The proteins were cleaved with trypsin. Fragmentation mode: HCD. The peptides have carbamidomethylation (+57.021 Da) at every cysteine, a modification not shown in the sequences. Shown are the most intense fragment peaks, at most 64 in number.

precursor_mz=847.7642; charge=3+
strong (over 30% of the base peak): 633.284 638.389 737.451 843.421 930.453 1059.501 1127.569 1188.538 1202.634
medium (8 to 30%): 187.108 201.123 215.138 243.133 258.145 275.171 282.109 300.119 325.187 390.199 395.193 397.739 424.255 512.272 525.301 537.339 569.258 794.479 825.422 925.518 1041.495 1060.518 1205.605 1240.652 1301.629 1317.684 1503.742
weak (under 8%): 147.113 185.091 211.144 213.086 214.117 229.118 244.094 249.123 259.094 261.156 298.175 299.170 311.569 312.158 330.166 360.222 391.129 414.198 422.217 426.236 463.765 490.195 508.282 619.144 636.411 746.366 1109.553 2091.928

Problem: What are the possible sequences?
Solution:
1. TPLNVIVGMSDLLEESPLNEDQK (confidence 98%)

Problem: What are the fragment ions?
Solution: y1 (147.113); internal SP (185.091); internal DL-CO (201.123); internal PL (211.144); internal NV (214.117); internal LE-CO (215.138); internal DL (229.118); internal LE (243.133); internal NE (244.094); y2-NH3 (258.145); internal EE (259.094); y2 (275.171); internal SPL (298.175); internal PLN (325.187); y3 (390.199); internal GMSD (391.129); y7++ (422.217); internal PLNV (424.255); b4 (426.236); b5-NH3 (508.282); b5 (525.301); internal PLNVI (537.339); internal PLNED (569.258); y5 (633.284); internal PLNVIV (636.411); b6 (638.389); b7 (737.451); y6 (746.366); b8 (794.479); y7-H2O (825.422); y7 (843.421); b9 (925.518); y8 (930.453); y9-H2O (1041.495); y9 (1059.501); b11-H2O (1109.553); b11 (1127.569); y10 (1188.538); b12 (1240.652); y11 (1301.629)

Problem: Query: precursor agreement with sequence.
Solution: Theoretical m/z 847.7633; mass error +1.1 ppm.